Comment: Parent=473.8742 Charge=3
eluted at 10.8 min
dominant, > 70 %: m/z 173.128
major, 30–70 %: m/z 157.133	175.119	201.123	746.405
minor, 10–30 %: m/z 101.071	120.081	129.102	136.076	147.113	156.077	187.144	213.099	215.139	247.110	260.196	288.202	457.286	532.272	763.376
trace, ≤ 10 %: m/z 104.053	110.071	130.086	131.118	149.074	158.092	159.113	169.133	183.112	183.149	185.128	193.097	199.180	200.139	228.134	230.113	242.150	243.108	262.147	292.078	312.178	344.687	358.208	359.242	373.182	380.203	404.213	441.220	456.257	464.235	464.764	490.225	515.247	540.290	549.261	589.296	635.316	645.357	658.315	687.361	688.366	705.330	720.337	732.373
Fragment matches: [(175.119, "y1"), (312.178, "y2"), (441.220, "y3"), (540.290, "y4"), (687.361, "y5"), (158.092, "y1-NH3"), (101.071, "immonium Q"), (110.071, "immonium H"), (120.081, "immonium F")]
Suggested sequence: NDQQC(+57.02)SFVEHR
Posterior probability: 0.90
Modified residues: carbamidomethylation on C5; Cleavages seen: 5 of 10; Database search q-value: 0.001; Taxon: Arabidopsis thaliana; Observed mass: 1418.601 Da
Probably mixed in: TVTIQAADK, 2+, precursor 473.76. Ions: y1 147.113, b2 201.123, y4 404.213, y5 532.272, y6 645.357, y7 746.405

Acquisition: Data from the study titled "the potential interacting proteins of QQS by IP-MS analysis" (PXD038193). This one is from Arabidopsis thaliana. Experimental condition: material: anthers; time: flower stage 12-15; genotype: QQS overexpression (35S:QQS-GFP); extract: anti-GFP immunoprecipitation. The proteins were cleaved with trypsin. Data were collected with HCD fragmentation on LTQ.